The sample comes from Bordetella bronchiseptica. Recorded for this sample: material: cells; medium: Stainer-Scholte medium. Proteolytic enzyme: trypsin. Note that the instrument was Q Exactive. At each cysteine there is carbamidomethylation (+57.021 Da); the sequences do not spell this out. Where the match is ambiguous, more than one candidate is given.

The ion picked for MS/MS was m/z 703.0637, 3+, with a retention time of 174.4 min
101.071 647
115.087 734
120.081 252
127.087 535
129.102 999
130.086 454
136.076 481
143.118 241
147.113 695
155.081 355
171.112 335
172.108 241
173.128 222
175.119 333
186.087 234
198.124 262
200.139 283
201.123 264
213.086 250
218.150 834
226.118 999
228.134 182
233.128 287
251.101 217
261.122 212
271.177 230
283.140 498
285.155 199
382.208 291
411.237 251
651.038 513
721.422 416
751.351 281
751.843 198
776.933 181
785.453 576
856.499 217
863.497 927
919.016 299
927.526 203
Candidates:
  VGPQGVQGLTGVRPDLTTLAK 90%
Elemental formula: C92H159N27O29
Share of listed intensity explained: 52%
Protein match: Glutamate-1-semialdehyde 2,1-aminomutase (hemL, Q7WF71)
Position in protein: 245-265
Protein's organism: Bordetella bronchiseptica
Measured neutral mass: 2106.169 Da
Ions assigned:
147.113  y1 +K
218.150  y2 +A
721.422  y14++
785.453  y15++ +Q
863.497  y17++ +GV
927.526  y18++ +Q
651.038  y19+++ +P
382.208  b4
130.086  y1-NH3
200.139  y2-H2O
201.123  y2-NH3
776.933  y15-NH3++
919.016  y18-NH3++
129.102  a2
283.140  GPQ internal
285.155  QGV internal
101.071  Q immonium